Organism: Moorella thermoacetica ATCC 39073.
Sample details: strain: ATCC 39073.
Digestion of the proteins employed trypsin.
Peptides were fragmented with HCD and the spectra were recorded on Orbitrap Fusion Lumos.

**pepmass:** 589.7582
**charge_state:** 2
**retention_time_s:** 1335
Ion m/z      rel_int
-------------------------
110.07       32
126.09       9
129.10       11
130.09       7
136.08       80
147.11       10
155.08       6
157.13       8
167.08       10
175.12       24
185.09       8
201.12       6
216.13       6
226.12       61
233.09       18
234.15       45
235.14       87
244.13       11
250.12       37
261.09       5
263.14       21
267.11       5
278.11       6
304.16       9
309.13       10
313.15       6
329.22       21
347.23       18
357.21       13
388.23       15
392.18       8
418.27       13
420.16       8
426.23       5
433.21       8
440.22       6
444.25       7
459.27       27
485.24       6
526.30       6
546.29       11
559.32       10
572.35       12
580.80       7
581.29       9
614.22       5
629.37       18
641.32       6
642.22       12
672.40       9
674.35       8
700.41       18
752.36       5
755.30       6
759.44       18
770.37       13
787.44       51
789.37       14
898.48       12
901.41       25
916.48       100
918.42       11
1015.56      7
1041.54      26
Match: NYMEDEHIK
Confidence in the match: good, 90%
Modified residues: none | Elemental formula: C50H75N13O18S | Precursor error: -4.7 ppm | Explained intensity: 22% | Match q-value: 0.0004 | Organism: Moorella thermoacetica | Observed mass: 1177.502 Da | Residues whose order the peaks leave open: N1-Y2, E6-I8
Peak identities:
147.11	y1 +K
526.30	y4 +EHI
641.32	y5 +D
770.37	y6 +E
901.41	y7 +M
278.11	b2 +NY
129.10	y1-18
130.09	y1-17
752.36	y6-18
261.09	b2-17
250.12	a2
110.07	imm. H
136.08	imm. Y